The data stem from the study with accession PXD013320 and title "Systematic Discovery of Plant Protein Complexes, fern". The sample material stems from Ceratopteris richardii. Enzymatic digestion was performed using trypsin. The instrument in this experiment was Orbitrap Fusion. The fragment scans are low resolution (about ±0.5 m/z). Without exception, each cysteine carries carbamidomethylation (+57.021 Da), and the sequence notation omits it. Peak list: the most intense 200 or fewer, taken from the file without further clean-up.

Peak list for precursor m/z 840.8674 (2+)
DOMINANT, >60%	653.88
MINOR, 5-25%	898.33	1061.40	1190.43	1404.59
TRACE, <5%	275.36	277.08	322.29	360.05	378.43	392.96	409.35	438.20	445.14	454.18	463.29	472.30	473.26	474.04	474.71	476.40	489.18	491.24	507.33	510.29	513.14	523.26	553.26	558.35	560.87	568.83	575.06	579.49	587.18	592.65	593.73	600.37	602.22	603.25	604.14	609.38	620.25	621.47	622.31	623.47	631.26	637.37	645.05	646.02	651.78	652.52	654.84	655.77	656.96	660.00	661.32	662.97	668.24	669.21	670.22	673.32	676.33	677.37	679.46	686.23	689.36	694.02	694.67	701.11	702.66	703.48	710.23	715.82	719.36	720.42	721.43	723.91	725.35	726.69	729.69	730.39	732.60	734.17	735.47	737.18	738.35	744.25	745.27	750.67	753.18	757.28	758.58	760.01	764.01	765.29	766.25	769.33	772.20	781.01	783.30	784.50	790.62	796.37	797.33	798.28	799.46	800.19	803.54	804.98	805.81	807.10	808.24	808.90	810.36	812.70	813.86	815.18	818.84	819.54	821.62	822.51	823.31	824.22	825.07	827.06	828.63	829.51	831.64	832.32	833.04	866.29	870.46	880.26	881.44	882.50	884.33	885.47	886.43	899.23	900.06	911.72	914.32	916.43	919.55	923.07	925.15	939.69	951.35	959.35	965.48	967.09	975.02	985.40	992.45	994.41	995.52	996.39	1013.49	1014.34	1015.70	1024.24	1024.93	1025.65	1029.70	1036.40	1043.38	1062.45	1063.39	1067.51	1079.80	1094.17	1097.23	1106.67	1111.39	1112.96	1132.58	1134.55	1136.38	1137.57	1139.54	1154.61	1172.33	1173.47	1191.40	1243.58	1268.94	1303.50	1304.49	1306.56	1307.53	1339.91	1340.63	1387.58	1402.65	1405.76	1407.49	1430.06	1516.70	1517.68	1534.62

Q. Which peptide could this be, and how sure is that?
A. FETLEYTEDDYQK
Reliability: secure

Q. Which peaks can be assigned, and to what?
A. 620.25 is b5, 668.24 is y5, 669.21 is y5 M+1, 702.66 is y11++, 765.29 is b6-H2O, 766.25 is b6-H2O M+1, 797.33 is y6, 798.28 is y6 M+1, 898.33 is y7, 899.23 is y7 M+1, 1061.40 is y8, 1062.45 is y8 M+1, 1190.43 is y9, 1191.40 is y9 M+1, 1404.59 is y11, 1405.76 is y11 M+1

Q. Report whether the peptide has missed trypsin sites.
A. No missed sites.

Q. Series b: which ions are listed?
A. b5.

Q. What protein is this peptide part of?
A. 4-hydroxy-3-methylbut-2-en-1-yl diphosphate synthase (ferredoxin), chloroplastic (KP509_17G077300, A0A8T2SWD7), residues 201 to 213.